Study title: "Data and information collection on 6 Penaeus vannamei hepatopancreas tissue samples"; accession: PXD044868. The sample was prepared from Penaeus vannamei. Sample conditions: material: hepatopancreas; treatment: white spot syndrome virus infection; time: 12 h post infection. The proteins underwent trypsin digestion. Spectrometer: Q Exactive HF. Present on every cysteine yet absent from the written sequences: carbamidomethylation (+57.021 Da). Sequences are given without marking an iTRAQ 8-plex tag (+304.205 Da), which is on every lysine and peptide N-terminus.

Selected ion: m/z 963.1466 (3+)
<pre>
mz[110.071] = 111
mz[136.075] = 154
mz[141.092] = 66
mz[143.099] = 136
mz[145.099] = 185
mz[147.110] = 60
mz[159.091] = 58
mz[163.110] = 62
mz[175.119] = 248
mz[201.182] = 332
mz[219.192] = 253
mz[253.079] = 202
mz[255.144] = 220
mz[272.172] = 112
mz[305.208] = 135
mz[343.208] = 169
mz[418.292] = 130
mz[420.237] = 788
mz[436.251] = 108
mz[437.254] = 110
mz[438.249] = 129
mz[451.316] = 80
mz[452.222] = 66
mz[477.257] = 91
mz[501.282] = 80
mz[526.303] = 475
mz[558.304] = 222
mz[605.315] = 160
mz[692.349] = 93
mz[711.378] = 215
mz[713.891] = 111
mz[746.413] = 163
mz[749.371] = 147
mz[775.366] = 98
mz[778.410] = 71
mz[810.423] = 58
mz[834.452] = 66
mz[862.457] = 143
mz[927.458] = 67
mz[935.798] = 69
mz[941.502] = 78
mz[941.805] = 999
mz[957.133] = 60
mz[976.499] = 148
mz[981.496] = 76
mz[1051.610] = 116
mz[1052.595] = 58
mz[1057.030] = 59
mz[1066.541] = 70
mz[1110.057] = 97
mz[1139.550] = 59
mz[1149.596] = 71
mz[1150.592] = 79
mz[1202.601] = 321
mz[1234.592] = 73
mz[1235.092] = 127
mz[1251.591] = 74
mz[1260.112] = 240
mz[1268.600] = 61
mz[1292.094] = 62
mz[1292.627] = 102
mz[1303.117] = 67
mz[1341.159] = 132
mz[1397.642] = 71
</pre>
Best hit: DGQSGINYEEFLDALRPSM[Oxidation]TAPR (99%)
Mods: oxidation on M19
Elemental formula: C117[13C]7H195N34[15N]O42S
Theoretical neutral mass: 2886.4125 Da
Precursor error: +1.9 ppm
Cleavages seen: 15 of 22
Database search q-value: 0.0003
Taxon: Penaeus vannamei
Residues whose order the peaks leave open: F11-D13, A14-R16, P17-T20
Interpreted peaks: 175.119 = y1; 272.172 = y2; 343.208 = y3; 775.366 = y7; 558.304 = y10++; 810.423 = y14++; 1234.592 = y22++; 420.237 = b1; 477.257 = b2; 605.315 = b3; 692.349 = b4; 749.371 = b5; 862.457 = b6; 976.499 = b7; 1139.550 = b8; 1268.600 = b9; 1397.642 = b10; 1057.030 = b16++; 255.144 = y2-NH3; 711.378 = y7-CH4SO; 526.303 = y10-CH4SO++; 778.410 = y14-CH4SO++; 1202.601 = y22-CH4SO++; 1251.591 = b9-NH3; 941.805 = precursor-CH4SO+++; 957.133 = precursor-H2O+++; 136.075 = imm Y; 1235.092 = y22++ M+1